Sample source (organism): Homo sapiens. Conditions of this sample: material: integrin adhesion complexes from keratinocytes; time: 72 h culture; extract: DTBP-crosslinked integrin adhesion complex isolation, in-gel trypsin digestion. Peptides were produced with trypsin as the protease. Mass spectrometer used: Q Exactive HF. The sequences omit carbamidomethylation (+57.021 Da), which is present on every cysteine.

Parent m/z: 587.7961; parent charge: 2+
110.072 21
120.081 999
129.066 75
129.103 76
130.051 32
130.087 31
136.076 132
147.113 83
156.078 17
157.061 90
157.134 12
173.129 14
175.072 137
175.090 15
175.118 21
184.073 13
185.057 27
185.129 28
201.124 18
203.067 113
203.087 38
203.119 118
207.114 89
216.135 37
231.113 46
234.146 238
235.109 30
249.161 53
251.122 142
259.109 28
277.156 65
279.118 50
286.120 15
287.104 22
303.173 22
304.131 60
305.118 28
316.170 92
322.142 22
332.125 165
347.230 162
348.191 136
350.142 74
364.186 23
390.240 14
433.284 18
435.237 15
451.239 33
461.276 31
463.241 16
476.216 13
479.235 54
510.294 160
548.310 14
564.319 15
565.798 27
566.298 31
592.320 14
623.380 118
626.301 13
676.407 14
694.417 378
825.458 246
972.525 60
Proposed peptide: N(+0.98)SFMALYLSK
Confidence: 0.98
Mods: deamidation on N1; Molecular formula: C54H83N11O16S; Error: +3.1 ppm; Intensity explained: 83%; Backbone bonds with an ion: 8 of 9; Protein match: Laminin subunit alpha-3 (LAMA3, Q16787); Location: 3032-3041; Species: Homo sapiens; Order taken from the database: N1-S2
Assignments: imm. F = 120.08 | y6 = 694.42 | y7 = 825.46 | y2 = 234.15 | b3-H2O = 332.13 | y3 = 347.23 | y4 = 510.29 | int. FM-CO = 251.12 | a2 = 175.07 | int. ALY = 348.19 | imm. Y = 136.08 | y5 = 623.38 | b2 = 203.07 | int. MAL = 316.17 | int. SF-CO = 207.11 | y1 = 147.11 | y1-H2O = 129.10 | int. LY = 277.16 | y8 = 972.53 | int. MALY = 479.24 | int. LY-CO = 249.16 | int. FM = 279.12 | int. MA = 203.09 | y2-H2O = 216.14 | int. ALYL = 461.28 | y1-NH3 = 130.09 | int. SF = 235.11 | int. AL = 185.13 | b2-H2O = 185.06 | int. YLS = 364.19 | a3 = 322.14 | int. LS = 201.12 | int. FMAL = 463.24 | int. MA-CO = 175.09 | y6-H2O = 676.41 | int. LYL = 390.24 | int. LS-CO = 173.13 | int. AL-CO = 157.13